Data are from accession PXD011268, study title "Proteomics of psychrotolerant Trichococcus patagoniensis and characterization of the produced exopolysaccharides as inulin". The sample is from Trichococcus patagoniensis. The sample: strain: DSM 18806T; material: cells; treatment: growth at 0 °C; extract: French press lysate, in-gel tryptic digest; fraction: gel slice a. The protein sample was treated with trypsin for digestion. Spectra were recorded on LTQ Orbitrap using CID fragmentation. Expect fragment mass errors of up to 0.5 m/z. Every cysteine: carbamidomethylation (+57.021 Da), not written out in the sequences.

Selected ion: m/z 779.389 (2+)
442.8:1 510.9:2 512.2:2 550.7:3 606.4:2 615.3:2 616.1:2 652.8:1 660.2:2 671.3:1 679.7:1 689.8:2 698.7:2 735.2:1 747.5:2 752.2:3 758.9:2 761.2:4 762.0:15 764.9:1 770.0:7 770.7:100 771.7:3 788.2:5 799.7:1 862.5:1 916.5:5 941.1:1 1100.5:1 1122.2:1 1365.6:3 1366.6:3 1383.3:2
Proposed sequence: QAEEAIKQNQQDR (99%)
Modifications: none | Bonds covered: 6 of 12 | Protein's organism: Trichococcus patagoniensis | Measured neutral mass: 1556.763 Da | Residues the ladder does not order: Q1-E3, A5-I6, N9-D12
Assigned peaks: 660.2 is y5; 788.2 is y6; 916.5 is y7; 550.7 is y9^2+; 615.3 is y10^2+; 1383.3 is b12; 512.2 is b5-17; 752.2 is b7-18; 1365.6 is b12-18; 770.7 is precursor-18^2+